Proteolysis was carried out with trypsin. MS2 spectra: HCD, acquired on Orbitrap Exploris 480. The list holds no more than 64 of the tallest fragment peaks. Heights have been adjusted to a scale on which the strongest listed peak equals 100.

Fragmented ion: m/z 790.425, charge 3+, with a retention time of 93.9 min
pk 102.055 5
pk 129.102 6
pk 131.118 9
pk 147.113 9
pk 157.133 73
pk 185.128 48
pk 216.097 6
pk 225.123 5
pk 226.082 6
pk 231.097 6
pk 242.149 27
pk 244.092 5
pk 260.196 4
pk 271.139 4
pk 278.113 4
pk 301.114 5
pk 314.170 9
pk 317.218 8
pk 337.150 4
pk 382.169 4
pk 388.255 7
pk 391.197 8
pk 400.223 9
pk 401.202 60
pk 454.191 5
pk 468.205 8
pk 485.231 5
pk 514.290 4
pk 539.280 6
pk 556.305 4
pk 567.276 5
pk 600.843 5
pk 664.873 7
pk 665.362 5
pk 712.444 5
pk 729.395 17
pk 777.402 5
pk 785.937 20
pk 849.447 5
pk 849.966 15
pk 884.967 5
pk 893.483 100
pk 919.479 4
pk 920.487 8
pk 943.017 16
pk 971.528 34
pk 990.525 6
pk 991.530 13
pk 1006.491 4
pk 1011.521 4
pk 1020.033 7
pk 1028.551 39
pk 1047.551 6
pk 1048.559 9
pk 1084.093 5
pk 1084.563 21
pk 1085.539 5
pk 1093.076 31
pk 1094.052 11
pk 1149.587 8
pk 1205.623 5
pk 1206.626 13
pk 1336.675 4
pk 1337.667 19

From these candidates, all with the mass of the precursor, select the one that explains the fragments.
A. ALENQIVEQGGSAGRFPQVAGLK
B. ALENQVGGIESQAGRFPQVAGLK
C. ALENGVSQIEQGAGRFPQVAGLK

It's C: ALENGVSQIEQGAGRFPQVAGLK. A count of matched b and y ions gives 10 for A, 11 for B and 17 for C.

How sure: 99%
Matched peaks: {"147.11": "y1", "260.20": "y2", "317.22": "y3", "388.26": "y4", "600.84": "y12 2+", "664.87": "y13 2+", "729.40": "y14 2+", "785.94": "y15 2+", "849.97": "y16 2+", "893.48": "y17 2+", "943.02": "y18 2+", "971.53": "y19 2+", "1028.55": "y20 2+", "1093.08": "y21 2+", "185.13": "b2", "314.17": "b3", "485.23": "b5", "129.10": "y1-H2O", "884.97": "y17-NH3 2+", "1020.03": "y20-NH3 2+", "1084.56": "y21-NH3 2+", "468.21": "b5-NH3", "567.28": "b6-NH3", "157.13": "a2", "216.10": "internal-SQ", "226.08": "internal-EN-H2O", "242.15": "internal-QI", "244.09": "internal-EN", "271.14": "internal-NGV", "301.11": "internal-ENG", "102.06": "imm. E"}